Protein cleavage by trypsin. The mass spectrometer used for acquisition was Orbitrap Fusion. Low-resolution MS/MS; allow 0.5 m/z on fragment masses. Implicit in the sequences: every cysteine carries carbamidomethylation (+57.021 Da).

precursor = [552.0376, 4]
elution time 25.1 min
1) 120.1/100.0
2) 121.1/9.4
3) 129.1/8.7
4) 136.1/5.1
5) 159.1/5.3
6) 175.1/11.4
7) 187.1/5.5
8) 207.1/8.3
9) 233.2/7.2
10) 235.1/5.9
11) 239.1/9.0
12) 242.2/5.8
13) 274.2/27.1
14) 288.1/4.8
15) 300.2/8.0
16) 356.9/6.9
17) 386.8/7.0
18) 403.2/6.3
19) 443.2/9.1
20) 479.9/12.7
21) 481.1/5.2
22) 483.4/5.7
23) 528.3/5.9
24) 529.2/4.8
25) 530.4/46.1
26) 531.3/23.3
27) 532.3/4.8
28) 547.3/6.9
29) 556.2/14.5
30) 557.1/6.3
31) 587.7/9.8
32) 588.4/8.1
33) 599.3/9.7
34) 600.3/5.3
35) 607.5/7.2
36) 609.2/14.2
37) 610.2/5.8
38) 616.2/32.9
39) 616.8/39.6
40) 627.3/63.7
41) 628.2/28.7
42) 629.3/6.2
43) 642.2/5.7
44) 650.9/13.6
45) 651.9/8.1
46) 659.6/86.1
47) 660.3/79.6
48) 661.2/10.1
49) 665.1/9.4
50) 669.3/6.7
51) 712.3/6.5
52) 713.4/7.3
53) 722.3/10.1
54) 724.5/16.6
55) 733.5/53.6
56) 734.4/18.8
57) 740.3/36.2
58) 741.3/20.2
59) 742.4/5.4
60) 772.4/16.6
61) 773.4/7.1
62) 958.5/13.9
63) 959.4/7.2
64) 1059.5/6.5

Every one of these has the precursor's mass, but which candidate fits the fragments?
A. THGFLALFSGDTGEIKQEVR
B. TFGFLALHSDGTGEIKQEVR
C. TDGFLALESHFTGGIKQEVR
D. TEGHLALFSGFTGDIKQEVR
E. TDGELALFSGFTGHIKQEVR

Answer: A, THGFLALFSGDTGEIKQEVR. Matching b and y ions: 21 for A, 13 for B, 9 for C, 14 for D and 11 for E.

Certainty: confident, 99%
Explained peaks: [(175.1, "y1"), (274.2, "y2"), (403.2, "y3"), (772.4, "y6"), (958.5, "y8"), (479.9, "y8++"), (1059.5, "y9"), (530.4, "y9++"), (587.7, "y10++"), (616.8, "y11++"), (660.3, "y12++"), (733.5, "y13++"), (239.1, "b2"), (443.2, "b4"), (556.2, "b5"), (627.3, "b6"), (740.3, "b7"), (642.2, "y5-NH3"), (724.5, "y13-H2O++"), (609.2, "b6-H2O"), (722.3, "b7-H2O"), (528.3, "a5"), (599.3, "a6"), (120.1, "imm. F"), (557.1, "b5 13C"), (610.2, "b6-H2O 13C"), (628.2, "b6 13C"), (741.3, "b7 13C"), (773.4, "y6 13C"), (959.4, "y8 13C")]